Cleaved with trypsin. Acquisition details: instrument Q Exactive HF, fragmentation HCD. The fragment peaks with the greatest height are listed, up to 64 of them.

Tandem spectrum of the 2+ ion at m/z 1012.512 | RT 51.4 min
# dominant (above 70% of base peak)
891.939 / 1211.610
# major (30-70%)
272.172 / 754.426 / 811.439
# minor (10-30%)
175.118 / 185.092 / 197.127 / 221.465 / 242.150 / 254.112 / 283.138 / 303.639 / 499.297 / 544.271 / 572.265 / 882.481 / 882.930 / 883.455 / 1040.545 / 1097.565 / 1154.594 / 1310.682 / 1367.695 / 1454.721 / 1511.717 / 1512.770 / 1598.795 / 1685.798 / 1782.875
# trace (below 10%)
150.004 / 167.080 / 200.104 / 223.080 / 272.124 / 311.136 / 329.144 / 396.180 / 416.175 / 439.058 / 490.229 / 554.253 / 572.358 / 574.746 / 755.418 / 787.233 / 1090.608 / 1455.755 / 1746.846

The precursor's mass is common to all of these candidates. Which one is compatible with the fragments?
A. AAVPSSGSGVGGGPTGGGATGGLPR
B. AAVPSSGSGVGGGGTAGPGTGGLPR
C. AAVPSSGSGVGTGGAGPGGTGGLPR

Pick B, AAVPSSGSGVGGGGTAGPGTGGLPR. Counting the matched b and y ions gives 15 for A, 18 for B and 14 for C.

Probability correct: 0.99
Assigned peaks: 167.080 -> internal PS-H2O; 175.118 -> y1; 185.092 -> internal PS; 197.127 -> internal VP; 242.150 -> b3; 254.112 -> internal PSS-H2O; 272.124 -> internal PSS; 272.172 -> y2; 283.138 -> internal AGPG; 329.144 -> internal PSSG; 416.175 -> internal PSSGS; 499.297 -> y5; 754.426 -> y8; 811.439 -> y9; 882.481 -> y10; 882.930 -> y22-H2O++; 891.939 -> y22++; 1040.545 -> y12; 1097.565 -> y13; 1154.594 -> y14; 1211.610 -> y15; 1310.682 -> y16; 1367.695 -> y17; 1454.721 -> y18; 1598.795 -> y20; 1685.798 -> y21; 1782.875 -> y22